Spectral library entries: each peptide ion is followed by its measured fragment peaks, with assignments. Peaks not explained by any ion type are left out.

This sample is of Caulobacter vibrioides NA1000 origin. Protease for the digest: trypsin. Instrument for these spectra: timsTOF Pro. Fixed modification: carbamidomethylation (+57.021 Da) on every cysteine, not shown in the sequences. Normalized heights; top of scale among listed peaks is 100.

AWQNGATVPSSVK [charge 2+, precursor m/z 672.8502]
(333.211,8) <y3>; (386.180,21) <b3>; (499.292,8) <y5-H2O>; (517.296,100) <y5>; (544.289,39) <y11^2+>;
(611.255,10) <b6-NH3>; (616.361,16) <y6>; (717.410,90) <y7>; (729.331,15) <b7>; (788.461,17) <y8>;
(810.393,10) <b8-H2O>; (845.476,27) <y9>; (942.494,13) <y10-NH3>; (959.520,39) <y10>; (1069.560,75) <y11-H2O>;
(1087.571,17) <y11>; (1273.665,21) <y12>
Confidence: very high, 99%